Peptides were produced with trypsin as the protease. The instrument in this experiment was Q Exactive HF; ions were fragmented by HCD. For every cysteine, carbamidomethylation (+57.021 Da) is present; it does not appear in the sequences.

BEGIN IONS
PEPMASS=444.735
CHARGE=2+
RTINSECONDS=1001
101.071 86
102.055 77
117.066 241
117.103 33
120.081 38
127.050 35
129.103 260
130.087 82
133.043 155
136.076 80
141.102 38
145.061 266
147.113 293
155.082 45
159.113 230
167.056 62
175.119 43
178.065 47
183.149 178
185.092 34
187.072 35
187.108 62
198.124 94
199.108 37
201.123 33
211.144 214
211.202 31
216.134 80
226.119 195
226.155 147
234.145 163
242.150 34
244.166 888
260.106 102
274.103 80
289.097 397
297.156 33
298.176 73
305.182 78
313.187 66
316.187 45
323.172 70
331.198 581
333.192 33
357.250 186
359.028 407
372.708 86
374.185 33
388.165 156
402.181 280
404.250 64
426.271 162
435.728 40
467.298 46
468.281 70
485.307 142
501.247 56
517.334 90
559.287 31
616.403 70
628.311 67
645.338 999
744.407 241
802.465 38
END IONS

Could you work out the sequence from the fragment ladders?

The precursor, m/z 444.735 with charge state 2+, has neutral mass 887.455 Da.

The y series goes from the C-terminus, and its starting value is water plus a proton (19.018):
y1 147.113: +128.095 = K
y2 244.166: +97.053 = P
y3 357.250: +113.084 = L/I
y4 485.307: +128.057 = Q
y5 645.338: +160.031 = C(+57.02)
y6 744.407: +99.069 = V
What remains between the final y ion and the whole peptide (MH+)? 144.06 = a gap that may be G + S (this step gives no order)

Result: <gap 144.06>VCQLPK, incomplete where a mass is shown. L is written for L/I.

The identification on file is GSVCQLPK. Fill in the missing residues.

GS accounts for the 144.06 gap (calc. 144.053).
The peptide's calculated mass is 887.453 Da.

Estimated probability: 0.99
Assignments:
101.071	imm. Q
117.066	a2
127.050	b2-H2O
129.103	y1-H2O
130.087	y1-NH3
133.043	imm. C(cam)
145.061	b2
147.113	y1
159.113	int SV-CO
183.149	int LP-CO
187.108	int SV
211.144	int LP
216.134	a3
226.119	b3-H2O
226.155	y2-H2O
242.150	int QL
244.166	y2
260.106	int VC
289.097	int CQ
323.172	y5^2+
357.250	y3
372.708	y6^2+
388.165	int VCQ
402.181	int CQL
435.728	parent-H2O^2+
467.298	y4-H2O
468.281	y4-NH3
485.307	y4
501.247	int VCQL
628.311	y5-NH3
645.338	y5
744.407	y6